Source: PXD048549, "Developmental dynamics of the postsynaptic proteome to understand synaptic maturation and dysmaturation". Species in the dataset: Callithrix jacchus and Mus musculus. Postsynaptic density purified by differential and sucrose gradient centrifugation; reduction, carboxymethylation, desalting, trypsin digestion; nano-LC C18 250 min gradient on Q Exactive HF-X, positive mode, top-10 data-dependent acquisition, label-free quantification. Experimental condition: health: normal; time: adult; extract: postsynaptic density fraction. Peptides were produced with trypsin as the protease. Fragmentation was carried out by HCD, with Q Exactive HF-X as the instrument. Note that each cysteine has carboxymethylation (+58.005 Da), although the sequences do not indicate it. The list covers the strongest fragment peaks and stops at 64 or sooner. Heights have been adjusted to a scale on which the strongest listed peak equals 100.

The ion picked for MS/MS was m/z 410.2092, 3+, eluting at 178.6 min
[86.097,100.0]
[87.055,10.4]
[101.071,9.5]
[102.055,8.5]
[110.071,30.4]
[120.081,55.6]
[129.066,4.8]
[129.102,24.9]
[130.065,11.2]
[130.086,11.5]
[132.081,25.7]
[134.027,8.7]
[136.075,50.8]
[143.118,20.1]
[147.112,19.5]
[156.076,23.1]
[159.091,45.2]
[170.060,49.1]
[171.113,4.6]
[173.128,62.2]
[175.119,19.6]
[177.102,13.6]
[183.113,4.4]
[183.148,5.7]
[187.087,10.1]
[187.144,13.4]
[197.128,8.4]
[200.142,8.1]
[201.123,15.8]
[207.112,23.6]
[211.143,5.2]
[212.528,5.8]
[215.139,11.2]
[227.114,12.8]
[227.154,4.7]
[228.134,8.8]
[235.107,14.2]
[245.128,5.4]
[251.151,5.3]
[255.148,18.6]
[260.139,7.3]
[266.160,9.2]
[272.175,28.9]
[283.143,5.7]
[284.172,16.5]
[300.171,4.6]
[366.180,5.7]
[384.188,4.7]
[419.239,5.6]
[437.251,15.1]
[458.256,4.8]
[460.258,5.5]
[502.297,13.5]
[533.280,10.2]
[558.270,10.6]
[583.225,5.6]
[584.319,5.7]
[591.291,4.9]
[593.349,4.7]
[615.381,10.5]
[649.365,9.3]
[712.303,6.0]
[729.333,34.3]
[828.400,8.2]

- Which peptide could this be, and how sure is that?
  WITVGNCLHK
Confidence: high
Other contenders: nothing close

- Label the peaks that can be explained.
  imm L/I at 86.097, imm N at 87.055, imm H at 110.071, y1-H2O at 129.102, y1-NH3 at 130.086, y1 at 147.112, imm W at 159.091, y2-H2O at 266.160, a2 at 272.175, y2 at 284.172, b2 at 300.171, y4 at 558.270, y6-NH3 at 712.303, y6 at 729.333, y7 at 828.400

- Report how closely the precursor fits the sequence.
  Compared with the calculated m/z (410.2096), the error amounts to -1.0 ppm.

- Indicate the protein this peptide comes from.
  Transmembrane protein 11, mitochondrial (Tmem11, Q8BK08, Mus musculus), residues 72 to 81 (shared; other genes: 1).

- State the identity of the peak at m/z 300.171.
  It is b2 at m/z 300.171: the first 2 residues (WI), charge 1+.